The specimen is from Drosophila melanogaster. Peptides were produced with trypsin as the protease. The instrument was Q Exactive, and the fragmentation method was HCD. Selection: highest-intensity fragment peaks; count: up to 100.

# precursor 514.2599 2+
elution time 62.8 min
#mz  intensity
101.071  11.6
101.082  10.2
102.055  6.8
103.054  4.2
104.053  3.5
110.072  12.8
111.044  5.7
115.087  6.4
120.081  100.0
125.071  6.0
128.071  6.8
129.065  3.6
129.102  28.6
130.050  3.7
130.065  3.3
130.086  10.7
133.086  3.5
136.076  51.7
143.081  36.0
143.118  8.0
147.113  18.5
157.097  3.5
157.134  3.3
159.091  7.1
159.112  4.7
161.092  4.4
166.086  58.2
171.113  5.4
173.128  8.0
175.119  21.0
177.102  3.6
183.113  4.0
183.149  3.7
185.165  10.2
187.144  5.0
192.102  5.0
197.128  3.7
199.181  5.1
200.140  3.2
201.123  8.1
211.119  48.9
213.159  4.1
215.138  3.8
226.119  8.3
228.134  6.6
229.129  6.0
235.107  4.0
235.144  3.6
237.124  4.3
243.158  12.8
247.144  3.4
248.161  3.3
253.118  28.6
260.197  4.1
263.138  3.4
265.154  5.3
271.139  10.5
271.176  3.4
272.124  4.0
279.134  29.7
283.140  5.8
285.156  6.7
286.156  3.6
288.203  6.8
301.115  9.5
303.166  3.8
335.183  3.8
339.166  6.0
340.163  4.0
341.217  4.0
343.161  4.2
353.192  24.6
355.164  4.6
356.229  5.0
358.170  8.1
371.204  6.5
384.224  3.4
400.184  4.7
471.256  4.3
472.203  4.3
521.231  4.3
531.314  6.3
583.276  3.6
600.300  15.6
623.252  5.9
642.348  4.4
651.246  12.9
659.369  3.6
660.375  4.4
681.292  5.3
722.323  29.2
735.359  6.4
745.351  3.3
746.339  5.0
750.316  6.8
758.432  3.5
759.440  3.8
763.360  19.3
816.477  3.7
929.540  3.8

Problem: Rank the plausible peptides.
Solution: KNDLEYVF (prob. 0.98)

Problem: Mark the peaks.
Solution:
imm. E 102.06
imm. F 120.08
imm. Y 136.08
y_1 166.09
b_2-NH3 226.12
y_2-H2O 247.14
y_2 265.15
b_3-H2O 340.16
int(NDL) 343.16
b_3 358.17
b_4 471.26
int(NDLE) 472.20
b_5-NH3 583.28
b_5 600.30
b_6-H2O 745.35
b_6-NH3 746.34
b_6 763.36

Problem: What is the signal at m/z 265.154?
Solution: Peak at m/z 265.154, assigned y_2: the last 2 residues (VF), charge 1+.

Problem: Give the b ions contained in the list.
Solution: b3, b4, b5 and b6.

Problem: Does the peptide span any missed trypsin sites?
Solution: Cleavage did not occur after K1; the total is 1.